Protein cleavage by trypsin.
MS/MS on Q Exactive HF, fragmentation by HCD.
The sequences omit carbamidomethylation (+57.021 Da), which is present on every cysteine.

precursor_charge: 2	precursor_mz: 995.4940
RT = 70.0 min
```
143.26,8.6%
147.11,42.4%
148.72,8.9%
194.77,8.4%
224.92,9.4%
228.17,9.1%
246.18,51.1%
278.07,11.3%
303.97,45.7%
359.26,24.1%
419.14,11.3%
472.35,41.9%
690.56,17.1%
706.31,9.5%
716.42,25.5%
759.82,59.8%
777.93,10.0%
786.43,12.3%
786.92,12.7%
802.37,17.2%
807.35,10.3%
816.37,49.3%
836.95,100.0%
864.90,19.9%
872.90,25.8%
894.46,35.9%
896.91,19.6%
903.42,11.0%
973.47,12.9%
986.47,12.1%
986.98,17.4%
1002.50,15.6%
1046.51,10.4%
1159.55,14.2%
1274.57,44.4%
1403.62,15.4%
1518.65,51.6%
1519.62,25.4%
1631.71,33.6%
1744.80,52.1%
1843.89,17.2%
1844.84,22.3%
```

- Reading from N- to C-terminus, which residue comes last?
  K (lysine).

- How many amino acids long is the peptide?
  17 residues in total.

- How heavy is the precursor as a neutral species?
  The neutral mass is 1988.973 Da, from (m/z − 1.00728) × 2.

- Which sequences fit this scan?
  SDDTPNRPYLDEDLLVK, high

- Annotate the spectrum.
  y(1) = 147.11; y(2) = 246.18; y(3) = 359.26; y(4) = 472.35; y(6) = 716.42; y(13)++ = 786.43; y(14)++ = 836.95; y(15)++ = 894.46; b(4) = 419.14; b(10) = 1159.55; b(11) = 1274.57; b(12) = 1403.62; b(13) = 1518.65; b(13)++ = 759.82; b(14) = 1631.71; b(14)++ = 816.37; b(15) = 1744.80; b(15)++ = 872.90; b(16) = 1843.89; y(2)-H2O = 228.17; b(14)-H2O++ = 807.35; precursor-H2O++ = 986.47; precursor-NH3++ = 986.98

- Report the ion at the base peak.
  It is y(14)++ at m/z 836.95: the last 14 residues (TPNRPYLDEDLLVK), charge 2+.

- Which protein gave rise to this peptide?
  Secretogranin-2 (SCG2, P20616), residues 572 to 588.